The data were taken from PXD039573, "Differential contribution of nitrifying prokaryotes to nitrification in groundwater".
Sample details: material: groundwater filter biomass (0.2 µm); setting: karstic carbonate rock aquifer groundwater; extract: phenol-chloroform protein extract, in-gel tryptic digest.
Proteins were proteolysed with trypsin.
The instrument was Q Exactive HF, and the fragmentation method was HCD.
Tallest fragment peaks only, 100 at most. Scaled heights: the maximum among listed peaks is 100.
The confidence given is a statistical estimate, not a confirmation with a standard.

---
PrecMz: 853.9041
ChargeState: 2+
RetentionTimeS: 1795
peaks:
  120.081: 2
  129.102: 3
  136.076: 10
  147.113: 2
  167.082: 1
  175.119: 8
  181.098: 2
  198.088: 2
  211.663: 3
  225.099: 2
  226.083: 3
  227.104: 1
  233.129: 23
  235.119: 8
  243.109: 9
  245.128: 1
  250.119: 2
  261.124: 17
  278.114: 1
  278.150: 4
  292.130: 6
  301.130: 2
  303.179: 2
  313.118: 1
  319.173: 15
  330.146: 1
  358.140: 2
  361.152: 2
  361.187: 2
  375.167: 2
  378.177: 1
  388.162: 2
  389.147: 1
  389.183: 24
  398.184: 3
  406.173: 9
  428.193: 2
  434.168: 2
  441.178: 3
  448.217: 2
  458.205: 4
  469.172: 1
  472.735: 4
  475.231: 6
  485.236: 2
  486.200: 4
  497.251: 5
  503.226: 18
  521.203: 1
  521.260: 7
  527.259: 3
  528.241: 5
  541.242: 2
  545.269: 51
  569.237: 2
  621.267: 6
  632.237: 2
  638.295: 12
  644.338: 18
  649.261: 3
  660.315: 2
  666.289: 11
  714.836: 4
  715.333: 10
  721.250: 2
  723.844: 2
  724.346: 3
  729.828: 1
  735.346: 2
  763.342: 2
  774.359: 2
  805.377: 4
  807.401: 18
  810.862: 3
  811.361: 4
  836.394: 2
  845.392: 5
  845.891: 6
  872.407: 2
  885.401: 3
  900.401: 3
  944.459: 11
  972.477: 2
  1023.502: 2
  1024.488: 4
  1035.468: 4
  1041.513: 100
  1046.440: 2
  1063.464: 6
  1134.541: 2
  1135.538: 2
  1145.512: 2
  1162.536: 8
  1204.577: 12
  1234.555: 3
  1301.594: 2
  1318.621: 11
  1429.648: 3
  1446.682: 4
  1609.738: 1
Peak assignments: 136.076 -> imm. Y; 175.119 -> y1; 227.104 -> int(PE); 233.129 -> a2; 235.119 -> int(PH); 243.109 -> int(QN); 245.128 -> y2-NH3; 250.119 -> int(NY-CO); 261.124 -> b2; 278.114 -> int(NY); 292.130 -> int(YQ); 301.130 -> int(HY); 319.173 -> y3; 361.187 -> a3; 375.167 -> int(NYP); 389.183 -> b3; 398.184 -> int(YPH); 406.173 -> int(YQN); 448.217 -> y4; 472.735 -> y8²⁺; 475.231 -> a4; 486.200 -> b4-NH3; 497.251 -> int(PHYV); 503.226 -> b4; 521.260 -> y9²⁺; 527.259 -> y5-H2O; 528.241 -> y5-NH3; 545.269 -> y5; 569.237 -> int(YQNY); 638.295 -> a5; 644.338 -> y6; 649.261 -> b5-NH3; 666.289 -> b5; 714.836 -> y12-H2O²⁺; 715.333 -> y12-NH3²⁺; 723.844 -> y12²⁺; 724.346 -> y12²⁺ M+1; 735.346 -> a6; 763.342 -> b6; 805.377 -> y13²⁺; 807.401 -> y7; 845.392 -> prec-NH3²⁺; 845.891 -> prec-NH3²⁺ M+1; 872.407 -> a7; 900.401 -> b7; 944.459 -> y8; 1023.502 -> y9-H2O; 1024.488 -> y9-NH3; 1035.468 -> a8; 1041.513 -> y9; 1046.440 -> b8-NH3; 1063.464 -> b8; 1134.541 -> a9; 1135.538 -> a9 M+1; 1145.512 -> b9-NH3; 1162.536 -> b9; 1204.577 -> y10; 1301.594 -> y11-NH3; 1318.621 -> y11; 1429.648 -> y12-NH3; 1446.682 -> y12; 1609.738 -> y13
Peptide call: PYQNYPHYVPEGSR [99%]
Modified residues: none | Molecular formula: C78H107N21O23 | Intensity explained: 86% | Bond coverage: 12 of 13 | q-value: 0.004 | Observed mass: 1705.794 Da | Peptide ends: one end was not made by the enzyme